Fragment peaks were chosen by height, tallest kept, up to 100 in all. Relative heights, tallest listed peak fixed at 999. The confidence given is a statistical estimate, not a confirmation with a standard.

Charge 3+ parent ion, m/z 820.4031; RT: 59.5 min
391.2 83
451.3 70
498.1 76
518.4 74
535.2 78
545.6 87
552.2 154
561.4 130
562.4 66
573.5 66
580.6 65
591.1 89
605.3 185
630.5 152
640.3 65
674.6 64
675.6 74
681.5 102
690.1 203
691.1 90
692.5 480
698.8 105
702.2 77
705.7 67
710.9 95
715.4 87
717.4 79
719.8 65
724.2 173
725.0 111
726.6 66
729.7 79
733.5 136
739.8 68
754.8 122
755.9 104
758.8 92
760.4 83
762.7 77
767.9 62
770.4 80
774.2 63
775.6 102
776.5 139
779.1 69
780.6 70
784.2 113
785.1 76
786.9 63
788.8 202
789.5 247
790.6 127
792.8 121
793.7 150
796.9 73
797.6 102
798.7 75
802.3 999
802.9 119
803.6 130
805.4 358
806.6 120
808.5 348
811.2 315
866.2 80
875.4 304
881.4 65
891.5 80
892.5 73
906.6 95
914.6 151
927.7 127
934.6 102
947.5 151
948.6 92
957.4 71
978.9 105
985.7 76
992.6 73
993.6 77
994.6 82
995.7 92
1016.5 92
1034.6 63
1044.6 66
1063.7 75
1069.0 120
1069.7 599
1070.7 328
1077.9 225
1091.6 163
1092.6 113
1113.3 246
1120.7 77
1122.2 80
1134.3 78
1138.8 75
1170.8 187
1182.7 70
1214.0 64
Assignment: MSGDLSSNVTVSVTSSTISSNVASK with an M+1 precursor
Estimated probability: 70%
Alternative assignments: MSGDLSSN(+0.98)VTVSVTSSTISSNVASK, probability 15%
The 1 Da shift has two readings: isotope or deamidation.
Protein match: Keratin, type II cytoskeletal 2 epidermal (KRT2, P35908) | Precursor neutral mass: 2458.187 Da (M+1 peak)
Identified fragments for the first candidate: 391.2 b4 | 518.4 y5 | 591.1 b6 or y12²⁺ | 605.3 y6 | 630.5 b13-H2O²⁺ | 690.1 b14²⁺ | 692.5 y7 | 733.5 b15²⁺ | 805.4 y8 | 806.6 y8+i | 906.6 y9 | 927.7 b19²⁺ | 934.6 y19²⁺ | 992.6 b10 | 993.6 y10 | 1034.6 y21²⁺ | 1077.9 b22²⁺ | 1091.6 b11 | 1092.6 b11+i | 1113.3 b23²⁺ | 1120.7 y23²⁺

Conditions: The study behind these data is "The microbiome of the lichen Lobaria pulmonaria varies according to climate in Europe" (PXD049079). Sampled organism(s): Lobaria pulmonaria. Conditions of this sample: material: lichen thallus; extract: SDS-PAGE gel band tryptic digest. The proteins were cleaved with trypsin. Instrument = LTQ Orbitrap Elite; fragmentation = CID. Low-resolution MS/MS; allow 0.5 m/z on fragment masses.